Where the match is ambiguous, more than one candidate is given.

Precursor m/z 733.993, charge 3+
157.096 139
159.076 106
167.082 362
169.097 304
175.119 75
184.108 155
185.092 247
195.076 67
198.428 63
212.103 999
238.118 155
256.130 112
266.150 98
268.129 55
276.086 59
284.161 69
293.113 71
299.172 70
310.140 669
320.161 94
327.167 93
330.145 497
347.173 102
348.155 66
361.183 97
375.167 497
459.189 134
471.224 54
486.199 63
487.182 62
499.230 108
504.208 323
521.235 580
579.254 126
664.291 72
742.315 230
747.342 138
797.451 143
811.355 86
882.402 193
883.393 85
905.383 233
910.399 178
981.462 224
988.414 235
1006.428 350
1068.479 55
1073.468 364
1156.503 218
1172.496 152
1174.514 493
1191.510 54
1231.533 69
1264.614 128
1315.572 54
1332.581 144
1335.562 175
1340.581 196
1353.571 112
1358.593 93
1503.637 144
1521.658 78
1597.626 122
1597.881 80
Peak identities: 310.140: y2 +YQ, 521.235: y4 +PN, 159.076: b2 +AS, 256.130: b3 +P, 327.167: b4 +A, 1068.479: b10, 1231.533: b11 +Y, 1332.581: b12 +T, 293.113: y2-17, 504.208: y4-17, 238.118: b3-18, 1315.572: b12-17, 299.172: a4, 266.150: int. PAP, 330.145: int. PSY-18, 348.155: int. PSY, 375.167: int. YPN, 579.254: int. PNETH, 742.315: int. PNETHY
First choice: ASPAPNETHYYTPSYPNYQ - good
Share of listed intensity explained: 34% | Bond coverage: 8 of 18 | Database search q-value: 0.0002 | Source protein: Sugar nucleotide epimerase related (A0A3Q0KQB7) | Location: 494-512
Probably mixed in: TTPSVVAFTSDGER [z=2] - 175.119: y1, 361.183: y3, 664.291: y6, 811.355: y7, 981.462: y9, 1264.614: y12

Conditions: The sample comes from Schistosoma mansoni. Proteolytic enzyme: trypsin.